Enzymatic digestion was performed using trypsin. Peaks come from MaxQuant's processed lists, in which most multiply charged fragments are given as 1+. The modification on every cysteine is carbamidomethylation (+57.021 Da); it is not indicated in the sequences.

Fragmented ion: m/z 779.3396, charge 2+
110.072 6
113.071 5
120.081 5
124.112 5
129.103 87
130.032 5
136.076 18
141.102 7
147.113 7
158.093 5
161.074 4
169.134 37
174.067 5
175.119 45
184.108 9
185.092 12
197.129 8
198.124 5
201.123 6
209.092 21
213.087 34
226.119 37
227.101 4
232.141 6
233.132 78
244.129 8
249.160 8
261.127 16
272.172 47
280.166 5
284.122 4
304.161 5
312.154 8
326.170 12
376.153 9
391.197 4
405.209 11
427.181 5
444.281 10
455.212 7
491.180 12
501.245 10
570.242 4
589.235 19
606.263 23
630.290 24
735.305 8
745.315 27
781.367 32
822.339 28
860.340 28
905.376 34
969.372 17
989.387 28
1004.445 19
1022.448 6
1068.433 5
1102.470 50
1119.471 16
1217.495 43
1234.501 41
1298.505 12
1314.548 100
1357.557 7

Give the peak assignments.
175.12	y1
501.25	y3
630.29	y4
745.32	y5
860.34	y6
989.39	y7
1102.47	y8
1217.50	y9
1314.55	y10
244.13	b2
158.09	y1-NH3
226.12	b2-H2O
227.10	b2-NH3
326.17	internal-PDL
455.21	internal-PDLE
570.24	internal-PDLED
136.08	immonium Y

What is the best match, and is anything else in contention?
DKPDLEDDEYYR, probability 99%